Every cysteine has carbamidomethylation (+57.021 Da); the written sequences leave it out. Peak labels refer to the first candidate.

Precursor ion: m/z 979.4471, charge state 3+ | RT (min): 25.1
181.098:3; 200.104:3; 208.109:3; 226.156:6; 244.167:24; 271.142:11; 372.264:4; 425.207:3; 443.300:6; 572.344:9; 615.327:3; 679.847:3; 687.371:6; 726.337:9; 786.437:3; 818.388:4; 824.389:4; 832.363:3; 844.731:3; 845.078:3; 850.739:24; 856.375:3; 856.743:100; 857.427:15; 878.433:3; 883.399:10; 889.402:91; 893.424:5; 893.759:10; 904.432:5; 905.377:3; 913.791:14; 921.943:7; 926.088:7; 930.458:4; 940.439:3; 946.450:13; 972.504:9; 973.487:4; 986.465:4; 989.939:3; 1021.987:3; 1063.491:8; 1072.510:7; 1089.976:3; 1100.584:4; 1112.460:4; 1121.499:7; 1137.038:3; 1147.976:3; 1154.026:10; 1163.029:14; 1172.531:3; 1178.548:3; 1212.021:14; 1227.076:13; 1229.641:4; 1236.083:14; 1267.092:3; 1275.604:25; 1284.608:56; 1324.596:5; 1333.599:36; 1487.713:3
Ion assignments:
244.17 y2 +PK
372.26 y3 +K
443.30 y4 +A
572.34 y5 +E
687.37 y6 +D
786.44 y7 +V
972.50 y9 +DA
1229.64 y11 +EK
615.33 y11++
679.85 y12++ +E
1121.50 y20++
1333.60 y24++
889.40 y24+++
271.14 b3 +AAQ
226.16 y2-H2O
878.43 y16-H3PO4++
921.94 y17-H3PO4++
986.47 y18-H3PO4++
1021.99 y19-H3PO4++
1072.51 y20-H3PO4++
1137.04 y21-H3PO4++
1236.08 y23-H3PO4++
1284.61 y24-H3PO4++
1324.60 y24-H2O++
425.21 internal PPTE
Top hit: AAQPPTETAESS(+79.97)QAEEEKDAVDEAKPK (highly likely, 85%); AAQPPTETAES(+79.97)SQAEEEKDAVDEAKPK (less likely, 15%)
The fragments leave the site open.
Modifications: phosphorylation on S12; Precursor mass error: +7.6 ppm; Backbone bonds with an ion: 11 of 26; Species: Mus musculus; Measured neutral mass: 2935.319 Da; Residues whose order the peaks leave open: A1-Q3, P4-E7, T8-E15, E17-K18, D19-A20, P26-K27

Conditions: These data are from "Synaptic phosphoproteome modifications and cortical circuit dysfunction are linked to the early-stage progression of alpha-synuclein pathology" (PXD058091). Sample: Mus musculus. Recorded for this sample: strain: C57; material: sensorimotor cortex homogenate; treatment: alpha-synuclein preformed fibrils; time: 3 months post-injection; extract: phosphopeptide enrichment (PolyMAC). The proteins were cleaved with trypsin. Instrument and fragmentation method: Orbitrap Fusion Lumos, HCD.